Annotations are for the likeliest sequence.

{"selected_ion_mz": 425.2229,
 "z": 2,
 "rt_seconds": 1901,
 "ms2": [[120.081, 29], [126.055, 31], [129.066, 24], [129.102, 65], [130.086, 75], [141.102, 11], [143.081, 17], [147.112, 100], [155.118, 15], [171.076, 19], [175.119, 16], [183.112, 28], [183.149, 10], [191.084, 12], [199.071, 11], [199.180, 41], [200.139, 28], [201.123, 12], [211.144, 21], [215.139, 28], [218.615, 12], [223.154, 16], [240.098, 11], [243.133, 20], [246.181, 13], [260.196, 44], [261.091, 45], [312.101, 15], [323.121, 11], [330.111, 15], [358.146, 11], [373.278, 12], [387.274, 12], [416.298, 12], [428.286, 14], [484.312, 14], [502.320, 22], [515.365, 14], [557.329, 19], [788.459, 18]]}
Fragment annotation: y1 +K at 147.11, y2 +I at 260.20, y3 +I at 373.28, y4 +E at 502.32, y1-H2O at 129.10, y1-NH3 at 130.09, y4-H2O at 484.31, b2-H2O at 199.07, b3-H2O at 330.11
Candidates, best first:
1) ESMEIIK (0.80)
Observed mass: 848.431 Da

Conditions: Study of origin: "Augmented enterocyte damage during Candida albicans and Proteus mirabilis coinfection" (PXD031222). Species listed for the study: Candida albicans and Proteus mirabilis HI4320. Experimental condition: strain: HI4320; medium: KBM cell culture medium; treatment: none (unconditioned medium); time: 5 h. The proteins underwent trypsin digestion. Instrument | Q Exactive HF.